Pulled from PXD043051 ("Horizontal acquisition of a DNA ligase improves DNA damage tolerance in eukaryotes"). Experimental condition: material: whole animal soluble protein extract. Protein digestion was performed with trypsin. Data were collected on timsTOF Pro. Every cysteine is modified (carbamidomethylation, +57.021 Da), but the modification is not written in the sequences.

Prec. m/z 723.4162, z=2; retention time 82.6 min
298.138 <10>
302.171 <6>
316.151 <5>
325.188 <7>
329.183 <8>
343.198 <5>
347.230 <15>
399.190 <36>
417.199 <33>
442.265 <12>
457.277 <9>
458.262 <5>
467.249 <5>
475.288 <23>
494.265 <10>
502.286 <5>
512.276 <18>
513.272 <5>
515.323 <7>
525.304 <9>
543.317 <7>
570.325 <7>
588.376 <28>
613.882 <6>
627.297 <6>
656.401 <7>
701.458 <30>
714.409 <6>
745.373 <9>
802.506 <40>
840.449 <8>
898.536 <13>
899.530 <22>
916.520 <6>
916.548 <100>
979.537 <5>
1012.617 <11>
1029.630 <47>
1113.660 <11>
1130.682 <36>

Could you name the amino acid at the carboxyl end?
K (lysine).

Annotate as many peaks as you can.
347.23 is y3, 475.29 is y4, 588.38 is y5, 701.46 is y6, 802.51 is y7, 916.55 is y8, 1029.63 is y9, 515.32 is y9^2, 1130.68 is y10, 316.15 is b3, 417.20 is b4, 745.37 is b7, 457.28 is y4-H2O, 458.26 is y4-NH3, 898.54 is y8-H2O, 899.53 is y8-NH3, 1012.62 is y9-NH3, 1113.66 is y10-NH3, 298.14 is b3-H2O, 399.19 is b4-H2O, 512.28 is b5-H2O, 627.30 is b6-NH3, 840.45 is b8-H2O, 714.41 is p-H2O^2, 302.17 is int. SLT, 325.19 is int. LQT-H2O, 329.18 is int. TLN, 343.20 is int. LQT, 442.27 is int. LTLN

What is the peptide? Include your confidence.
DSLTLNTLLQTVK 99%

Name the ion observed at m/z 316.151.
Ion: b3. m/z: 316.151. Corresponds to the first 3 residues (DSL), charge 1+.